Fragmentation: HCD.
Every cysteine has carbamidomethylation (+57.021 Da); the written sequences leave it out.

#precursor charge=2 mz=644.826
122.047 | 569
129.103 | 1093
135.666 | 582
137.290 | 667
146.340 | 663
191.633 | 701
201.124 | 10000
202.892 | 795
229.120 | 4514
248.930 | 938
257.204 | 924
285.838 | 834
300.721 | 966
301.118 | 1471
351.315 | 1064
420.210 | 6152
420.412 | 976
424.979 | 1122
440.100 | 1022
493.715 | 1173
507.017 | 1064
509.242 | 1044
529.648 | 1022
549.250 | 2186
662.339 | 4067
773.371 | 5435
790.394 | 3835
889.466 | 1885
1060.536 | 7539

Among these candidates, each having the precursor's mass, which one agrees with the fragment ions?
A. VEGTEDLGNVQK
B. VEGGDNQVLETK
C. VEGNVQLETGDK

Candidate C.

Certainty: 0.99
Labelled peaks:
ion	m/z
y4	420.210
y5	549.250
y6	662.339
y7	790.394
y8	889.466
y10	1060.536
b2	229.120
y1-H2O	129.103
y7-NH3	773.371
a2	201.124